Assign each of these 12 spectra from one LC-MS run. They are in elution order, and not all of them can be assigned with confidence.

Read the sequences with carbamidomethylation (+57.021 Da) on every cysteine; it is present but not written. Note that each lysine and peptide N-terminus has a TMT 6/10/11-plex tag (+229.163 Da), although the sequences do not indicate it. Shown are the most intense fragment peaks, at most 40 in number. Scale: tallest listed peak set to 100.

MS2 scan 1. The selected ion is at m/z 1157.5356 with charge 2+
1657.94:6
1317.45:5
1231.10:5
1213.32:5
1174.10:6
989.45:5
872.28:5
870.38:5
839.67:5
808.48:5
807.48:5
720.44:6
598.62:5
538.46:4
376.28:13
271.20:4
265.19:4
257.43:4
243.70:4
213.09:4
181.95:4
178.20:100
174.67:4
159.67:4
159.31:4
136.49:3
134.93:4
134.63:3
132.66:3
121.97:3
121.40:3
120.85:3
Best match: unknown

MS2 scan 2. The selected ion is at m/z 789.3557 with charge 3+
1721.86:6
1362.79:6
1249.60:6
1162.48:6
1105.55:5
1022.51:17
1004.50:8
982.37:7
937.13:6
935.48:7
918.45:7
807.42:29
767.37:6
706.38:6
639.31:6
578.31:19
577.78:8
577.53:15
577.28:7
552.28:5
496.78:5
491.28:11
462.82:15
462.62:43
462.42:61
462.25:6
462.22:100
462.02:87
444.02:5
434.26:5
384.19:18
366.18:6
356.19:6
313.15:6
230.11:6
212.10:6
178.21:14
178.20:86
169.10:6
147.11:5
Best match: none found

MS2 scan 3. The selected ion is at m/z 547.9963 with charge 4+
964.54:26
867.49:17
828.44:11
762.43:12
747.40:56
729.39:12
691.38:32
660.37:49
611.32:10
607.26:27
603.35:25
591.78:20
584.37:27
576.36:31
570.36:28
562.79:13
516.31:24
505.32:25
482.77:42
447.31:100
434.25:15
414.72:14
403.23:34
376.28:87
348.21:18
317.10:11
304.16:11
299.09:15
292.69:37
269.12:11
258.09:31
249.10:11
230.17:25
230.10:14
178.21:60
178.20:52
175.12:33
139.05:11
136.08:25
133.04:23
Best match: no confident match

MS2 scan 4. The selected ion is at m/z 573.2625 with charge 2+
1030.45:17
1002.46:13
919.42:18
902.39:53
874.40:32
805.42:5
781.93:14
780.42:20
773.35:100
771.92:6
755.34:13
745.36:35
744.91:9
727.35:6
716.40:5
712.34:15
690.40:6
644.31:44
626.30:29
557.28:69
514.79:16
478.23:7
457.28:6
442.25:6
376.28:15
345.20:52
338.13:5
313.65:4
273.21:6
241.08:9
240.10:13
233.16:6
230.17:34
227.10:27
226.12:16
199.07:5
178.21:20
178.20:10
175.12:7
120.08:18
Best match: DPDSEEQP
Confidence in the match: strong, 95%
Source protein: Large neutral amino acids transporter small subunit 2 (Slc7a8, Q9QXW9) | Taxon: Mus musculus
Labelled peaks:
773.35,b5
557.28,b3
902.39,b6
345.20,b1
644.31,b4
745.36,a5
230.17,intact tag
874.40,a6
626.30,b4-18
227.10,y2-17
1030.45,b7
226.12,y2-18
1002.46,a7
755.34,b5-18
442.25,b2

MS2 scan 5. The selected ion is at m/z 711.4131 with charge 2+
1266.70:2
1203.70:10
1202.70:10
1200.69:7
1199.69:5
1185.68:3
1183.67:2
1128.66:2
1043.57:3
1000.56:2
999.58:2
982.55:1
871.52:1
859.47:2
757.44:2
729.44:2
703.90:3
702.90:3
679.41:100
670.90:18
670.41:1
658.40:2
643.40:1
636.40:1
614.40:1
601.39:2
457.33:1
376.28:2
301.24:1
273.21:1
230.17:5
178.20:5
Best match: LREEAAM[+15.9949]K
Confidence in the match: strong, 90%
Source protein: Protein FAM162A (Fam162a, Q9D6U8) | Taxon: Mus musculus
Labelled peaks:
679.41,precursor-64^2
230.17,intact tag
702.90,precursor-17^2
376.28,y1
729.44,a4
757.44,b4
859.47,y6-64
601.39,y4-64
982.55,b7-64

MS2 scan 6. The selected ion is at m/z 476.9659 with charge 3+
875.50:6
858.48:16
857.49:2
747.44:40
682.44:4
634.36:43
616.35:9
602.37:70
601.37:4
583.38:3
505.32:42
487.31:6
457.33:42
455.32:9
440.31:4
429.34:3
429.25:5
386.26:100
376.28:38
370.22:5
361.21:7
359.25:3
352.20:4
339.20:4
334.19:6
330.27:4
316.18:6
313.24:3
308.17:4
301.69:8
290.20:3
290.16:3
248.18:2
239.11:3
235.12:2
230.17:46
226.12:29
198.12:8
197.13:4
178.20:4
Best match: unassigned

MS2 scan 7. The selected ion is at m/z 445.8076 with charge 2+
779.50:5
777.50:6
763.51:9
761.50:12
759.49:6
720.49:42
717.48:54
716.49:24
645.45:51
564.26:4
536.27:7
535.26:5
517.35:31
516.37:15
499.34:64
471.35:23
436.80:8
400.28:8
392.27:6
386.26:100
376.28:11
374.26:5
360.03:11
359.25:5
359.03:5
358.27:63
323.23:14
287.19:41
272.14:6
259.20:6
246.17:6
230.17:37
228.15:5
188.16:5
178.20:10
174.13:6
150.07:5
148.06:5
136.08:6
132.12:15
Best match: no confident match

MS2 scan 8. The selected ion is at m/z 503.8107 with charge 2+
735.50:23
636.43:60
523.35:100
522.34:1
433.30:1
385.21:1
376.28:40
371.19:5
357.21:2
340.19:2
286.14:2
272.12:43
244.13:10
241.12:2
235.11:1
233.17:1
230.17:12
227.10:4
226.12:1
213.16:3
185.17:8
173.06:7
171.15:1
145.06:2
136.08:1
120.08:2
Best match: no confident match

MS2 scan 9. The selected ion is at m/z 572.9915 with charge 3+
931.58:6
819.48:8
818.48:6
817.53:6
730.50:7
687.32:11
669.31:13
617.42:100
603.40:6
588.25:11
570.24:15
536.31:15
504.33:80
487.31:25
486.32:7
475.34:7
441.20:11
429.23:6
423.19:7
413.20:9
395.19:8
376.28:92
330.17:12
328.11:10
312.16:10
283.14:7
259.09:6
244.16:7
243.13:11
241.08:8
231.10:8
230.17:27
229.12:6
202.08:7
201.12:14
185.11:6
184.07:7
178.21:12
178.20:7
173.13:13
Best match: not identified

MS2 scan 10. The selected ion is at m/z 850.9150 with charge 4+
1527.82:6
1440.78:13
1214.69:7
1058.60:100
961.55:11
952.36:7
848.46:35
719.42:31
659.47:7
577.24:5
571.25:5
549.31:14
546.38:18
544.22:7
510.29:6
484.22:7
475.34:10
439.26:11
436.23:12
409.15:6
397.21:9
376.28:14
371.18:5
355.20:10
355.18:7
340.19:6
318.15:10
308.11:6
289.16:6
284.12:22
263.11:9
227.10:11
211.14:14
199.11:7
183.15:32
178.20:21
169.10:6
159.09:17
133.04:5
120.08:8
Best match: unidentified

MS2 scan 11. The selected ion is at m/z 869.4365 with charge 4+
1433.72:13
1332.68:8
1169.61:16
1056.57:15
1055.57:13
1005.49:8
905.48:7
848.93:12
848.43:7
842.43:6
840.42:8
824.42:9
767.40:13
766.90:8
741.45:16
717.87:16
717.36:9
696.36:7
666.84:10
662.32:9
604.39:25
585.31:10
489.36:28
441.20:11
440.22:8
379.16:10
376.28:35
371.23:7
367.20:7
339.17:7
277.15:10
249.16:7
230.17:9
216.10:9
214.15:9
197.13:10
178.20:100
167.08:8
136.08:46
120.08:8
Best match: not identified

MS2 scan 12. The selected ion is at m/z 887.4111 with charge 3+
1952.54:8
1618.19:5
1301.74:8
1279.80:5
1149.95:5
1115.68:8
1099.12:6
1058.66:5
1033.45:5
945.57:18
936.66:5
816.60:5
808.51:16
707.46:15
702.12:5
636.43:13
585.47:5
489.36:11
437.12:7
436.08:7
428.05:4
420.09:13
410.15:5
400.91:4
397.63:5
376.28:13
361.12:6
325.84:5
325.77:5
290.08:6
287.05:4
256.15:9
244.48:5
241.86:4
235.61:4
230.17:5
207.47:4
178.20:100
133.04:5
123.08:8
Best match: unassigned

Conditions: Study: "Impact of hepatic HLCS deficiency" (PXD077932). The biological source of the sample is Mus musculus. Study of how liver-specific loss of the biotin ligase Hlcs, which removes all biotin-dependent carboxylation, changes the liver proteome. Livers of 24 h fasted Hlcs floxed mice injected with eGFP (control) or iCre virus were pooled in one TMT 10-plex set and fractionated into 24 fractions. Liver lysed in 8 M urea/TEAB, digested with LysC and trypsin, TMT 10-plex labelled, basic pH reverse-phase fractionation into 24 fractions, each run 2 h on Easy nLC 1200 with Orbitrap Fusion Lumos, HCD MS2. Conditions of this sample: run type: fraction series; material: liver; genotype: Hlcs floxed; time: 24 h fasted; tmt mix: eGFP-injected control and iCre-injected Hlcs liver knockout; fraction: 13. Enzymatic digestion was performed using trypsin. For these measurements the instrument was Orbitrap Fusion Lumos and fragmentation was done by HCD.